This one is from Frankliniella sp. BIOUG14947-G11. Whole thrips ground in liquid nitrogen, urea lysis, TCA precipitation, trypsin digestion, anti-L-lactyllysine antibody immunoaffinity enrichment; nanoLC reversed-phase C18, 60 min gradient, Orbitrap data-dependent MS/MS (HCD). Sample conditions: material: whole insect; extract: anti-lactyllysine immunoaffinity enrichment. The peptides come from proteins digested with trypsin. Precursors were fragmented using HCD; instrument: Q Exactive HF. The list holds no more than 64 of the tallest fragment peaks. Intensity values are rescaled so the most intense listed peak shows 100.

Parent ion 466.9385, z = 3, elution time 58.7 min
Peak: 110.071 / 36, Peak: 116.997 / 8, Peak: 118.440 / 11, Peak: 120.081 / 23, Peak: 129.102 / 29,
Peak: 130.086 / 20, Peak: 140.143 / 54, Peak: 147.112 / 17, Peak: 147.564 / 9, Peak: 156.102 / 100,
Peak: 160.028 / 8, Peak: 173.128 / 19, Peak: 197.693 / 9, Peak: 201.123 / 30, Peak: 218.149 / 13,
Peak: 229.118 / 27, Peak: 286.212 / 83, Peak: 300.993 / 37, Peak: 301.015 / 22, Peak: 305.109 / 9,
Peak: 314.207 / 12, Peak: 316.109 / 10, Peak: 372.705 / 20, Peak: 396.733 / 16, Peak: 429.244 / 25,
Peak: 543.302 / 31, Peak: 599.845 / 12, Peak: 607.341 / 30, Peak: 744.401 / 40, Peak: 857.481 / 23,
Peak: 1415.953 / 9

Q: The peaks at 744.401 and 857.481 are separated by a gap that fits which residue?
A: Difference 113.080, in line with leucine or isoleucine (L/I) (residue mass 113.084).

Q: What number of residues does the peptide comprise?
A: A total of 11 residues.

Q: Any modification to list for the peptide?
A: Yes, the peptide bears lactylation on K1.

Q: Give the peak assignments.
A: 286.212: a2, 744.401: y6, 110.071: imm(H), 543.302: y9²⁺, 607.341: y5, 201.123: y2-NH3, 129.102: y1-H2O, 229.118: int. ID, 429.244: y7²⁺, 857.481: y7, 120.081: imm(F), 372.705: y6²⁺, 130.086: y1-NH3, 173.128: a1, 147.112: y1, 396.733: b6²⁺, 218.149: y2, 314.207: b2, 599.845: y10²⁺

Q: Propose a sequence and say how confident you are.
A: K(+72.02)IDILHLEFAK
Estimated confidence: 0.90